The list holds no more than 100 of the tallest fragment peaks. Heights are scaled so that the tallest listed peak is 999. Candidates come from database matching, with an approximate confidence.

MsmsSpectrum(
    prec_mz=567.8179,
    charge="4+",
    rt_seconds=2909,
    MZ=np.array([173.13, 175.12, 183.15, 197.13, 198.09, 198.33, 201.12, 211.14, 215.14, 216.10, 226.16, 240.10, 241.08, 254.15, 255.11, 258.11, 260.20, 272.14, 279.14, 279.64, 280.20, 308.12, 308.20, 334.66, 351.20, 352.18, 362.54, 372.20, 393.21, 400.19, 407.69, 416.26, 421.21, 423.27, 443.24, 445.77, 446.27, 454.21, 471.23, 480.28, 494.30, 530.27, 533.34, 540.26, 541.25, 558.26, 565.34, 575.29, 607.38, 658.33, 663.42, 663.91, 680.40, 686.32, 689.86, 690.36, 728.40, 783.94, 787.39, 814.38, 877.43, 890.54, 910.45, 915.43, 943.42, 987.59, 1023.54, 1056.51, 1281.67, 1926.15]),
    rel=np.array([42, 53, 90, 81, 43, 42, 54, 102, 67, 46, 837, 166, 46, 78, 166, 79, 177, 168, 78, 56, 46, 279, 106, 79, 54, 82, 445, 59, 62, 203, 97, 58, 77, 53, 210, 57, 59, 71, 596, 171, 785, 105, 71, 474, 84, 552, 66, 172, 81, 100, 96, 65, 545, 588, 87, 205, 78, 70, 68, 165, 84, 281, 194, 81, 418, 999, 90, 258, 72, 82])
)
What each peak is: 260.20: y2, 480.28: y4, 680.40: y6, 890.54: y8, 445.77: y8++, 987.59: y9, 494.30: y9++, 663.42: y12++, 272.14: b2, 400.19: b3, 471.23: b4, 558.26: b5, 279.64: b5++, 686.32: b6, 814.38: b7, 407.69: b7++, 943.42: b8, 1056.51: b9, 1281.67: b11, 689.86: b12++, 255.11: b2-NH3, 454.21: b4-NH3, 540.26: b5-H2O, 334.66: b6-H2O++, 372.20: a3, 443.24: a4, 530.27: a5, 658.33: a6, 915.43: a8, 173.13: LS-CO internal, 183.15: LP-CO internal, 198.09: SQ-H2O internal, 201.12: LS internal, 211.14: LP internal, 216.10: SQ internal, 226.16: PK internal, 240.10: QE-H2O internal, 258.11: QE internal, 308.12: SGY internal, 308.20: PPI internal, 421.21: LSGY internal, 565.34: PPILSG internal, 446.27: y8++ isotope
Match: N[+0.9840]RQASQQELPKPPILSGYLK (prob. 0.99)
Modified residues: deamidation on N1; Calculated mass: 2267.2274 Da; Precursor mass error: +6.7 ppm; Matched intensity: 79%; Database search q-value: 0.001; From protein: PH domain-containing protein DDB_G0275795 (DDB_G0275795, Q1ZXL0)

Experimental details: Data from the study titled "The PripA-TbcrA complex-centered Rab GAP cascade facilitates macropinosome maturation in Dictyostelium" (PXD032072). Organism(s): Dictyostelium discoideum. The protein sample was treated with trypsin for digestion. Fragmentation by HCD; spectra measured on Q Exactive.